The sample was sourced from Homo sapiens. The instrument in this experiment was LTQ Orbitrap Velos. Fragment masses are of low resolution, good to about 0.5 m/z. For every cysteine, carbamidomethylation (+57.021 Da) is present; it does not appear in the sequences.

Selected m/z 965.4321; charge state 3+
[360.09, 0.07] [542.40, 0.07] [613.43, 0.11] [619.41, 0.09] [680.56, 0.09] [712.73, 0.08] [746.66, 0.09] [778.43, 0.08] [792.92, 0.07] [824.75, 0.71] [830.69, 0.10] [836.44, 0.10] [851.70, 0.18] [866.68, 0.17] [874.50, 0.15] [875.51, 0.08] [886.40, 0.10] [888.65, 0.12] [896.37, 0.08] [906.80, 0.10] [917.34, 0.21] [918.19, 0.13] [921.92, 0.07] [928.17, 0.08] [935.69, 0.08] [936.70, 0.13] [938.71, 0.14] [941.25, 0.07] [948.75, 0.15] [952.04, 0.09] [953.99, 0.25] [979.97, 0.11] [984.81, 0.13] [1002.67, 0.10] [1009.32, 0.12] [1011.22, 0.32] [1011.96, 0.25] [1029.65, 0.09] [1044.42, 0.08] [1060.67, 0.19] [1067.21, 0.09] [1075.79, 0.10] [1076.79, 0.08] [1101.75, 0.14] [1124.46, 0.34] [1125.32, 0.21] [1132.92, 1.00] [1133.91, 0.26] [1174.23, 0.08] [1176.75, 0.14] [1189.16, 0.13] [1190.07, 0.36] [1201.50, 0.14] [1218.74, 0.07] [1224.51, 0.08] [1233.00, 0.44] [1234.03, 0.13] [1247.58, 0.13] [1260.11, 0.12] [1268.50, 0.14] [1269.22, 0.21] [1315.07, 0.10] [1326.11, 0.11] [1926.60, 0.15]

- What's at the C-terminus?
  V = valine.

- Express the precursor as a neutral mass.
  A neutral mass of 2893.274 Da follows from (m/z − 1.00728) × 3.

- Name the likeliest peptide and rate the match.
  - DEDASINESTGKPQM(+15.99)VM(+15.99)YYNQTKGGV | high, 98%

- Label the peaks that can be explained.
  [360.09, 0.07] [b3] [542.40, 0.07] [unassigned] [613.43, 0.11] [b6-H2O] [619.41, 0.09] [unassigned] [680.56, 0.09] [unassigned] [712.73, 0.08] [unassigned] [746.66, 0.09] [unassigned] [778.43, 0.08] [unassigned] [792.92, 0.07] [unassigned] [824.75, 0.71] [y14 2+] [830.69, 0.10] [unassigned] [836.44, 0.10] [unassigned] [851.70, 0.18] [unassigned] [866.68, 0.17] [y8] [874.50, 0.15] [b8] [875.51, 0.08] [b8 isotope] [886.40, 0.10] [unassigned] [888.65, 0.12] [y15 2+ or b23 3+] [896.37, 0.08] [unassigned] [906.80, 0.10] [unassigned] [917.34, 0.21] [y16 2+] [918.19, 0.13] [unassigned] [921.92, 0.07] [unassigned] [928.17, 0.08] [unassigned] [935.69, 0.08] [unassigned] [936.70, 0.13] [unassigned] [938.71, 0.14] [unassigned] [941.25, 0.07] [unassigned] [948.75, 0.15] [unassigned] [952.04, 0.09] [unassigned] [953.99, 0.25] [unassigned] [979.97, 0.11] [unassigned] [984.81, 0.13] [unassigned] [1002.67, 0.10] [unassigned] [1009.32, 0.12] [unassigned] [1011.22, 0.32] [y18 2+] [1011.96, 0.25] [unassigned] [1029.65, 0.09] [y9] [1044.42, 0.08] [unassigned] [1060.67, 0.19] [unassigned] [1067.21, 0.09] [unassigned] [1075.79, 0.10] [y19 2+] [1076.79, 0.08] [unassigned] [1101.75, 0.14] [unassigned] [1124.46, 0.34] [unassigned] [1125.32, 0.21] [unassigned] [1132.92, 1.00] [y20 2+] [1133.91, 0.26] [unassigned] [1174.23, 0.08] [unassigned] [1176.75, 0.14] [y10] [1189.16, 0.13] [y21 2+] [1190.07, 0.36] [unassigned] [1201.50, 0.14] [unassigned] [1218.74, 0.07] [unassigned] [1224.51, 0.08] [unassigned] [1233.00, 0.44] [y22 2+] [1234.03, 0.13] [unassigned] [1247.58, 0.13] [b12] [1260.11, 0.12] [unassigned] [1268.50, 0.14] [y23 2+ or b22 2+] [1269.22, 0.21] [unassigned] [1315.07, 0.10] [unassigned] [1326.11, 0.11] [unassigned] [1926.60, 0.15] [unassigned]

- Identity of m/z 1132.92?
  The peak at m/z 1132.92 is y20 2+: the last 20 residues (NESTGKPQMVMYYNQTKGGV), charge 2+.

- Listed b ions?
  b3, b8 and b12.